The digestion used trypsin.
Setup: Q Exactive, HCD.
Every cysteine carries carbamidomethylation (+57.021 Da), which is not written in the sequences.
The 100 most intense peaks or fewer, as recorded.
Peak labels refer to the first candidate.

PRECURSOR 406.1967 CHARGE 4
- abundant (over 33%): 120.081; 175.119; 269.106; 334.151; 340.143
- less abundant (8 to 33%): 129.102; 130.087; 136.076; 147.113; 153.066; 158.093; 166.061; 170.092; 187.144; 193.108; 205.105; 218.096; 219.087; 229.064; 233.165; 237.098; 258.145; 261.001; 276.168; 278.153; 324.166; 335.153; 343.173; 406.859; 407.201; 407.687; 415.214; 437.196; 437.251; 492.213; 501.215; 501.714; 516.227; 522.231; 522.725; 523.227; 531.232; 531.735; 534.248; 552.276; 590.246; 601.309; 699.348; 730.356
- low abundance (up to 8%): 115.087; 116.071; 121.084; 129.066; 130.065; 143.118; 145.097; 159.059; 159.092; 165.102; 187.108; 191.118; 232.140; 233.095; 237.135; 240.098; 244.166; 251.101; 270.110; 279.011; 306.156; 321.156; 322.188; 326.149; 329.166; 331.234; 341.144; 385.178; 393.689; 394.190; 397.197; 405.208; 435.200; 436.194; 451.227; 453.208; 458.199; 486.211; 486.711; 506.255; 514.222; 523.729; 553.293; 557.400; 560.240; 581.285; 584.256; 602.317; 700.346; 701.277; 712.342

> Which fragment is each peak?
147.113 y1; 278.153 y2; 415.214 y3; 601.309 y5; 730.356 y6; 269.106 b2; 340.143 b3; 437.196 b4; 534.248 b5; 324.166 b6++; 129.102 y1-H2O; 130.087 y1-NH3; 712.342 y6-H2O; 506.255 a5; 270.110 b2 isotope; 341.144 b3 isotope; 602.317 y5 isotope

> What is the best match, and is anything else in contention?
  MHAPPINMESVHMK (confidence 0.99)

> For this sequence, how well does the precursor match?
The theoretical m/z is 406.1966, which gives an error of +0.1 ppm.

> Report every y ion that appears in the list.
y1, y2, y3, y5 and y6.

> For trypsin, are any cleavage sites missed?
None present.

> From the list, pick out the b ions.
b2, b3, b4, b5 and b6.